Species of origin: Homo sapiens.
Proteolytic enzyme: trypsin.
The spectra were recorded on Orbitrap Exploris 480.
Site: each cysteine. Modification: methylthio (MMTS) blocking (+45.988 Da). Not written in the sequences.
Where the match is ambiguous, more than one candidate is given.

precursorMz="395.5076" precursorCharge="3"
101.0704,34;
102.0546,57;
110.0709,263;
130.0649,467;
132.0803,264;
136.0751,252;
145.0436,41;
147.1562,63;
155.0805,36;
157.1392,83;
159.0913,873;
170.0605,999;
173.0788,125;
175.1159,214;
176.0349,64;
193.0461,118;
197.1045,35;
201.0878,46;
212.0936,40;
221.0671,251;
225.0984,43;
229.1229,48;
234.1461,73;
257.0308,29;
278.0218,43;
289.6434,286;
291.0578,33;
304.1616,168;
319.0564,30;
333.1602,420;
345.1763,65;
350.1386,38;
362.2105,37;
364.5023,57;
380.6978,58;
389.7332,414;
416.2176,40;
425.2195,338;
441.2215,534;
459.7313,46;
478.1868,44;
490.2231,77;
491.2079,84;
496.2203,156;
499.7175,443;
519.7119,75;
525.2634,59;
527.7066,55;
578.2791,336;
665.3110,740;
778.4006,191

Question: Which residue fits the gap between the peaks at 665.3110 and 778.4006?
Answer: The distance between the peaks is 113.0896, which fits the residue mass of leucine or isoleucine (L/I), 113.0841.

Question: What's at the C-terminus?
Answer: Residue: arginine (R).

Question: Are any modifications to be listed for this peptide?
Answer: No.

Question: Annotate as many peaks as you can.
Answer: immonium W (159.0913) | y5 (665.3110) | y3 (441.2215) | y8++ (499.7175) | y5++ (333.1602) | y7++ (425.2195) | y4 (578.2791) | y4++ (289.6434) | immonium H (110.0709) | y6 (778.4006) | y2 (304.1616) | y8-NH3++ (491.2079) | y6-H2O++ (380.6978) | immonium E (102.0546) | internal-SH (225.0984) | y7-H2O++ (416.2176) | internal-SH-CO (197.1045)

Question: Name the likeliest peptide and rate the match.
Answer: WCALSHHER (99%)

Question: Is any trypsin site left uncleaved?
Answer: Count: 0.